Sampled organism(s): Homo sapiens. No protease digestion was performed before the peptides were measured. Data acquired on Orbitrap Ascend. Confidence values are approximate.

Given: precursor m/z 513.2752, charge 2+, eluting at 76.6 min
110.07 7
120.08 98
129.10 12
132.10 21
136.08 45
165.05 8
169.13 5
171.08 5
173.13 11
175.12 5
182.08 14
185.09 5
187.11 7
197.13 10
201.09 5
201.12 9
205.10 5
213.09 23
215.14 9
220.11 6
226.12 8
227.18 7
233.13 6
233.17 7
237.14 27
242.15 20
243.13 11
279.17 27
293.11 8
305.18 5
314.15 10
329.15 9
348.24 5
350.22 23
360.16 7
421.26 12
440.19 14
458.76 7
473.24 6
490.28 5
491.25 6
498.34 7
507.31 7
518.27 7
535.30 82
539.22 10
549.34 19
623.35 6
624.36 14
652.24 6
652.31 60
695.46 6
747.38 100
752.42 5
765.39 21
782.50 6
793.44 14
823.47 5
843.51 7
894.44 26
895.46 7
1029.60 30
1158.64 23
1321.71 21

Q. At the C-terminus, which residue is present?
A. Leucine or isoleucine (L/I)

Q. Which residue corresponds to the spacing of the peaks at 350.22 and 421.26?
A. gap=71.04; residue=alanine (A); residue mass=71.04

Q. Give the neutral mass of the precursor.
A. The neutral mass is 1024.536 Da, from (m/z − 1.00728) × 2.

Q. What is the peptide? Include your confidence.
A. VHIANPDFI
Assignment confidence: 0.99

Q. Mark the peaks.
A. 110.07 is immonium H; 120.08 is immonium F; 132.10 is y1+; 185.09 is int(PD-CO); 213.09 is int(PD); 237.14 is b2+; 279.17 is y2+; 350.22 is b3+; 360.16 is int(PDF); 421.26 is b4+; 473.24 is y4-H2O+; 491.25 is y4+; 507.31 is a5+; 518.27 is b5-NH3+; 535.30 is b5+; 747.38 is b7+; 894.44 is b8+

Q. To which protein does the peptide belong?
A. Protein mono-ADP-ribosyltransferase PARP4 (PARP4, Q9UKK3), residues 69 to 77.

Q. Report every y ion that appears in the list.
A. y1, y2 and y4.